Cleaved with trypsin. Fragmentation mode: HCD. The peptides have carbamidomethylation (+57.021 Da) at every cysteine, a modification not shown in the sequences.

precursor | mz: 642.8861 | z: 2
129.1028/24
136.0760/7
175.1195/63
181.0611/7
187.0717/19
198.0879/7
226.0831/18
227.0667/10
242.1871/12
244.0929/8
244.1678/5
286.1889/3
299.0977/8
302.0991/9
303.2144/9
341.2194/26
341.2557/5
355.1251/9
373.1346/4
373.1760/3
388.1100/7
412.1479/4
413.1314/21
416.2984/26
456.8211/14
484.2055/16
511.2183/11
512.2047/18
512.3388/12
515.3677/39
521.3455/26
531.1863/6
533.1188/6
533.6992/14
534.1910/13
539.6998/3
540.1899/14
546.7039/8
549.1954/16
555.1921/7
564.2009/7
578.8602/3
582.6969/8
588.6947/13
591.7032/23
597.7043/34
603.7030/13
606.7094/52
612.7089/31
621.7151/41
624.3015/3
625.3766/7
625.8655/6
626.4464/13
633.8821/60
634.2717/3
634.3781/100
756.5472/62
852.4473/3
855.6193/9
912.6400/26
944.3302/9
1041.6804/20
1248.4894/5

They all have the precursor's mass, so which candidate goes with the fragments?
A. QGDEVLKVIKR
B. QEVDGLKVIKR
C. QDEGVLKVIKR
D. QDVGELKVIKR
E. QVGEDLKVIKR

C
Count the b and y ions that match: 7 for A, 6 for B, 13 for C, 9 for D and 6 for E.

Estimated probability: 99%
Peak labels: y1 175.1195, y2 303.2144, y3 416.2984, y4 515.3677, y6 756.5472, y7 855.6193, y8 912.6400, y8²⁺ 456.8211, y9 1041.6804, y9²⁺ 521.3455, y10²⁺ 578.8602, b2 244.0929, b3 373.1346, y2-NH3 286.1889, y9-H2O²⁺ 512.3388, b2-H2O 226.0831, b2-NH3 227.0667, b3-H2O 355.1251, b4-H2O 412.1479, b4-NH3 413.1314, b5-H2O 511.2183, b5-NH3 512.2047, b6-H2O 624.3015, b8-NH3 852.4473, precursor-H2O²⁺ 633.8821, precursor-NH3²⁺ 634.3781, EG internal 187.0717, LK internal 242.1871, DEG internal 302.0991, VLK internal 341.2557